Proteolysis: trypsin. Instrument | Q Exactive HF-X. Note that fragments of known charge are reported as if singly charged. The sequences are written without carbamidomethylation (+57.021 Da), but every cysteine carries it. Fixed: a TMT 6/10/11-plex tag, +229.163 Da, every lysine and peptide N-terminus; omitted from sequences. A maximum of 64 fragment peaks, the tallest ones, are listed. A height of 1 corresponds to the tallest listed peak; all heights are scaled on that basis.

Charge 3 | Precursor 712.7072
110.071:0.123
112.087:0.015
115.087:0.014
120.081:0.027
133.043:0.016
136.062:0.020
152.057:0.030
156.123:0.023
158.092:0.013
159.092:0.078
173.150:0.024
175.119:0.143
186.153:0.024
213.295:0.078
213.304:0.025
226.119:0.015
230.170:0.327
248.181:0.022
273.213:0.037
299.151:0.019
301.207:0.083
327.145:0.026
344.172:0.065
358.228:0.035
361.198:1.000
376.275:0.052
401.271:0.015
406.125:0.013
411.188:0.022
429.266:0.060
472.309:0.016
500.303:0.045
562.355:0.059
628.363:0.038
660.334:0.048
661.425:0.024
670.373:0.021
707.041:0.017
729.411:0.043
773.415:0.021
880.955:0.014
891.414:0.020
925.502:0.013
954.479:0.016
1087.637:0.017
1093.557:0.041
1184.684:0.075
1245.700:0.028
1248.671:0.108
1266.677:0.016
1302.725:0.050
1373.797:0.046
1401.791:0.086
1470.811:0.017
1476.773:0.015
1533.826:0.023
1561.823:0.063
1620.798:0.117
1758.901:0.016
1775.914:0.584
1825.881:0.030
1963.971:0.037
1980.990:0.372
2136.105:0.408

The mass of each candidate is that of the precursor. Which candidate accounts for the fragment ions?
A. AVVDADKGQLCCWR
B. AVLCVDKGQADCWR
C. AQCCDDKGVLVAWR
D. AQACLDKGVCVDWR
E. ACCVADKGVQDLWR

The answer is D. b and y ions matched to peaks: 4 for A, 4 for B, 5 for C, 15 for D and 4 for E.

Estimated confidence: almost certain, 99%
Labelled peaks:
- y1, 175.119
- y2, 361.198
- y7, 891.414
- y8, 1248.671
- y10, 1476.773
- b1, 301.207
- b2, 429.266
- b3, 500.303
- b4, 660.334
- b5, 773.415
- b7, 1245.700
- b8, 1302.725
- b9, 1401.791
- b10, 1561.823
- b12, 1775.914
- y1-NH3, 158.092
- y2-NH3, 344.172
- b12-NH3, 1758.901
- a1, 273.213
- a2, 401.271
- a3, 472.309
- a9, 1373.797
- a10, 1533.826
- prec, 2136.105
- imm. R-NH3, 112.087
- imm. C(cam), 133.043
- imm. W, 159.092
- intact tag, 230.170